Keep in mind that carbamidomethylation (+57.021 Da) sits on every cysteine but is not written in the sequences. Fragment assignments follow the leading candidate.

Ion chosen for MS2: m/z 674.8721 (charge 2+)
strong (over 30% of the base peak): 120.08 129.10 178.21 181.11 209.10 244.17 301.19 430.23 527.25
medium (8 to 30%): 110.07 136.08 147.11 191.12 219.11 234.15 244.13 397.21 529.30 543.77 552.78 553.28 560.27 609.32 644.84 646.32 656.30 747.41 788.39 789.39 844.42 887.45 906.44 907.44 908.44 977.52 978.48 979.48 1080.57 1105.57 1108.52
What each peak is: nothing assigned
Candidate peptides: unassigned
Neutral mass: 1347.730 Da

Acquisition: The sample under study is from Borreliella burgdorferi. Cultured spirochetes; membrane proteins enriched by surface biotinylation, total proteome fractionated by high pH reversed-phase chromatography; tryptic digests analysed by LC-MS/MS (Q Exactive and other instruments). Sample details: run type: fraction series; strain: B31-5A4; extract: total proteome, high pH reversed-phase fractionation; fraction: fraction 14. Fragment masses are of low resolution, good to about 0.5 m/z.